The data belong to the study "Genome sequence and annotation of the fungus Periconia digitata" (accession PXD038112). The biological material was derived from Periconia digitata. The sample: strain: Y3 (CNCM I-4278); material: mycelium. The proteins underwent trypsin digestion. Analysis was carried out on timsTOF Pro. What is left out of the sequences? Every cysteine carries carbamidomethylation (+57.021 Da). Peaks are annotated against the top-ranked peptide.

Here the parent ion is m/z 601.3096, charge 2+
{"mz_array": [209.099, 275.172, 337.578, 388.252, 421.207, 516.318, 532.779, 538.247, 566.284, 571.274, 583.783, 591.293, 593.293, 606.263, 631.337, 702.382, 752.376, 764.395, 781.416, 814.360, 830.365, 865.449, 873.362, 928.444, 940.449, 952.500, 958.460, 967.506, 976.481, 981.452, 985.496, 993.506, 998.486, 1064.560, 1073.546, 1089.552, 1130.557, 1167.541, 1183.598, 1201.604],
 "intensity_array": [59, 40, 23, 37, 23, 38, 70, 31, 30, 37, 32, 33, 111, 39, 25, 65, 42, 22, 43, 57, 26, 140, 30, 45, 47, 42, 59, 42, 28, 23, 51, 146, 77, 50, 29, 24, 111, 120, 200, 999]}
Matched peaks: [(532.78, "y10^2+"), (571.27, "y5"), (764.40, "y7-NH3"), (781.42, "y7"), (940.45, "b9-H2O"), (958.46, "b9"), (967.51, "y9"), (1064.56, "y10")]
Candidates, best first:
- HPSVPLPDDPK, probability 0.90
Modified residues: none
Molecular formula: C54H84N14O17
Calculated monoisotopic mass: 1200.6139 Da
Error: -7.7 ppm
Bonds covered: 5 of 10
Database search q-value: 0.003
Protein: Uncharacterized protein (PDIGIT_LOCUS3160, A0A9W4XFT3)